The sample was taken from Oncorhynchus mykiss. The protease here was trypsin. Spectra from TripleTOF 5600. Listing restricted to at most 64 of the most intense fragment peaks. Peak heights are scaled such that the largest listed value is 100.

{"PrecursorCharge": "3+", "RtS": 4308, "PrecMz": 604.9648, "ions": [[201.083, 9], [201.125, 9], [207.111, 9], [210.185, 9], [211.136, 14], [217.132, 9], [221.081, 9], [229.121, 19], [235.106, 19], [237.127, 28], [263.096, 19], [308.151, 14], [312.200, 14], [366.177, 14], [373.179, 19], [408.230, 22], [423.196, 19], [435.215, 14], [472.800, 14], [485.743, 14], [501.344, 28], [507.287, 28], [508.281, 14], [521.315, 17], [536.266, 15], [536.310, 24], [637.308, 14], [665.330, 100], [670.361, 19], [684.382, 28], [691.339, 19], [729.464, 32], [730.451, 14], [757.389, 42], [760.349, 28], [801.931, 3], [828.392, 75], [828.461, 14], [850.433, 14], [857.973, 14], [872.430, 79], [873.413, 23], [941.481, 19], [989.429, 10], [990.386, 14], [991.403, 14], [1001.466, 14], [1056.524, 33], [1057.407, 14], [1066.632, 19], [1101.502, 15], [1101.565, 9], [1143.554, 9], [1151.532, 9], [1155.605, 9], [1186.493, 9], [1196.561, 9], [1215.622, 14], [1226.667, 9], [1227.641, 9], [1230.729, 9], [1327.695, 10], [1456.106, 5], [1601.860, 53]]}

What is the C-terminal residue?
Lysine, K.

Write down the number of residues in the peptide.
Length: 15 residues.

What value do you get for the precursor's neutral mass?
The expression (m/z − 1.00728) × 3 evaluates to 1811.873 Da.

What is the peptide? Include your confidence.
  DLHGIEYIDSYVFNK (secure)

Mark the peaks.
201.125 (a2), 229.121 (b2), 366.177 (b3), 408.230 (y3), 423.196 (b4), 507.287 (y4), 665.330 (b6), 670.361 (y5), 757.389 (y6), 828.392 (b7), 872.430 (y7), 941.481 (b8), 1056.524 (b9), 1143.554 (b10)

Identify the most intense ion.
Identity of m/z 665.330: b6 - the first 6 residues (DLHGIE), charge 1+.

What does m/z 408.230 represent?
What appears at m/z 408.230 is y3, namely the last 3 residues (FNK), charge 1+.

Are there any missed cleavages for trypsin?
No missed cleavages.